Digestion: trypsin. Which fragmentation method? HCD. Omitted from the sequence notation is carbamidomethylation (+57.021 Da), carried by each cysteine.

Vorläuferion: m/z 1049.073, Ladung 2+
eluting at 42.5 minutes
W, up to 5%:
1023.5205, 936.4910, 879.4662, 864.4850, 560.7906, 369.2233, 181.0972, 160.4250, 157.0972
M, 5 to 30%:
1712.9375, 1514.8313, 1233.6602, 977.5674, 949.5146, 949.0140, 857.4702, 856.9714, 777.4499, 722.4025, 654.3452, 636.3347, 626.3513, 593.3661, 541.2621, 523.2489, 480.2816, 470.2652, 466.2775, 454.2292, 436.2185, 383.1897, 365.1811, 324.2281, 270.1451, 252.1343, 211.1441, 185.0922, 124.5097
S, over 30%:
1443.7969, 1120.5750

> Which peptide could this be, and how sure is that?
LSPSPTAPILPSGPSTQPPPR 99%

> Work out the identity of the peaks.
157.0972 is int(SP-CO); 185.0922 is int(SP); 211.1441 is int(PI); 252.1343 is int(PTA-H2O); 270.1451 is int(PTA); 324.2281 is int(PIL); 369.2233 is y3; 383.1897 is int(PSPT); 454.2292 is int(PSPTA); 466.2775 is y4; 480.2816 is int(PTAPI); 560.7906 is y11^2; 593.3661 is int(PTAPIL); 626.3513 is a7; 636.3347 is b7-H2O; 654.3452 is b7; 722.4025 is y14^2; 856.9714 is y17^2; 857.4702 is y17^2 iso1; 864.4850 is b9; 879.4662 is y8; 936.4910 is y9; 949.0140 is y19^2; 949.5146 is y19^2 iso1; 977.5674 is b10; 1023.5205 is y10; 1120.5750 is y11; 1233.6602 is y12; 1443.7969 is y14; 1514.8313 is y15; 1712.9375 is y17

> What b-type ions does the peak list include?
b7, b9 and b10.

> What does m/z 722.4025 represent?
That peak, m/z 722.4025, is y14^2: the last 14 residues (PILPSGPSTQPPPR), charge 2+.

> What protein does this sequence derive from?
Gag-Pol polyprotein (A0A240FAT1, Mus musculus), residues 105 to 125; number of other genes with the same peptide: 10.